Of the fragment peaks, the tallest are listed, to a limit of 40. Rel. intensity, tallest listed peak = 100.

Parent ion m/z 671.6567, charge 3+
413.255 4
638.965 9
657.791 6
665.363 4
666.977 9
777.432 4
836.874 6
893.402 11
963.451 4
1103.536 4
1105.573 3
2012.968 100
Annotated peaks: 893.402 [y7] | 413.255 [b4] | 777.432 [b7 +NHI] | 1103.536 [b10-NH3] | 2012.968 [parent]
Rank 1: VKNANHIEVDC(cam)SARDER
Match probability: 0.60
Observed mass: 2011.948 Da

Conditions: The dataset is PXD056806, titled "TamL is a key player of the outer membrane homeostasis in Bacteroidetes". Source organism: Flavobacterium johnsoniae. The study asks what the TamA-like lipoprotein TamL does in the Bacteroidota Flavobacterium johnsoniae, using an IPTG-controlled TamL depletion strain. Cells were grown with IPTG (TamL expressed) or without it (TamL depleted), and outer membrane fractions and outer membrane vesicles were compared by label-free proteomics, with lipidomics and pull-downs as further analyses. Conditions of this sample: medium: CYE medium. Proteins were subjected to digestion with trypsin. For these measurements the instrument was timsTOF Pro.